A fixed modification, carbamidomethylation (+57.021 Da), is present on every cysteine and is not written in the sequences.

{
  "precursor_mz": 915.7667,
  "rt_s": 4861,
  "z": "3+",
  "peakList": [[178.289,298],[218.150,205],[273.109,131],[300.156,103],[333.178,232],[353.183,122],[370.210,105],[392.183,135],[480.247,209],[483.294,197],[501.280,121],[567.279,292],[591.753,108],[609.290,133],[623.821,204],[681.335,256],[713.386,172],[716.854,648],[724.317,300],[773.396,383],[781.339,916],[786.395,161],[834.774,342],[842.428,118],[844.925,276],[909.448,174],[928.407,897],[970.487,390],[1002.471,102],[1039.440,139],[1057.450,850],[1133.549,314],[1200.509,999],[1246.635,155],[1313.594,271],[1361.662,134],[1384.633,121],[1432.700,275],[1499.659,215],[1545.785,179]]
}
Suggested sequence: QQILTEEQYLDALE(+14.02)EFGDEFDAK
Confidence: fairly high
Calculated monoisotopic mass: 2744.2705 Da | Bond coverage: 18 of 22 | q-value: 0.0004 | Measured neutral mass: 2744.278 Da
What each peak is: y2 218.150, internal-E(+14.02)E 273.109, internal-LDA 300.156, y3 333.178, b3-NH3 353.183, b3 370.210, internal-YLD 392.183, y4 480.247, b4 483.294, y10-H2O^2 591.753, y5 609.290, b6 713.386, y6 724.317, y7 781.339, b7 842.428, y8 928.407, b8 970.487, y9-H2O 1039.440, y9 1057.450, b9 1133.549, y10 1200.509, b10 1246.635, y11 1313.594, b11 1361.662, y12 1384.633, b12 1432.700, y13 1499.659, b13 1545.785

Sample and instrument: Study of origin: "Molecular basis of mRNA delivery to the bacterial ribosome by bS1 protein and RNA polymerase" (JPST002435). Sample organism: Escherichia coli. Protein cleavage by trypsin. Which instrument and fragmentation? Orbitrap Fusion Lumos and HCD.